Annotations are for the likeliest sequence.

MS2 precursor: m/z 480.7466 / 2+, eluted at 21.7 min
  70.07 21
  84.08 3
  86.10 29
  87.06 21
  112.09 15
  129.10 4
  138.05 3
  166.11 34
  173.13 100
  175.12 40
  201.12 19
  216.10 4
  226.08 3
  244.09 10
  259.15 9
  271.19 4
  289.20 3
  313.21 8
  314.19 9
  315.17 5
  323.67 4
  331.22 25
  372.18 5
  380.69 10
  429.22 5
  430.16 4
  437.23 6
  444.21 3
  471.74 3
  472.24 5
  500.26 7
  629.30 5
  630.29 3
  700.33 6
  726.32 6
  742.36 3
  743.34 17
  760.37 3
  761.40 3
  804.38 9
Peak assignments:
y1 +R 175.12
y2 +R 331.22
y4^2+ +AD 259.15
y5^2+ +E 323.67
y6 +N 760.37
y6^2+ 380.69
y7^2+ +L 437.23
b2 +SL 201.12
b3 +N 315.17
b4 +E 444.21
y2-H2O 313.21
y2-NH3 314.19
y3-NH3 429.22
y4-NH3 500.26
y5-NH3 629.30
y6-H2O 742.36
y6-NH3 743.34
y6-NH3^2+ 372.18
a2 173.13
p-H2O^2+ 471.74
p-NH3^2+ 472.24
internal-NE-CO 216.10
internal-NE-H2O 226.08
internal-NE 244.09
internal-NEAD 430.16
L/I immonium 86.10
N immonium 87.06
R-NH3 immonium 112.09
Top candidate: SLNEADRR, probability 99%
Modifications: none
Formula: C37H65N15O15
Error: +0.2 ppm
Backbone bonds with an ion: 6 of 7
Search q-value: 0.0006
Precursor neutral mass: 959.479 Da

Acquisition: The proteins had been digested by trypsin. Tandem mass spectra were obtained on Q Exactive by means of HCD fragmentation.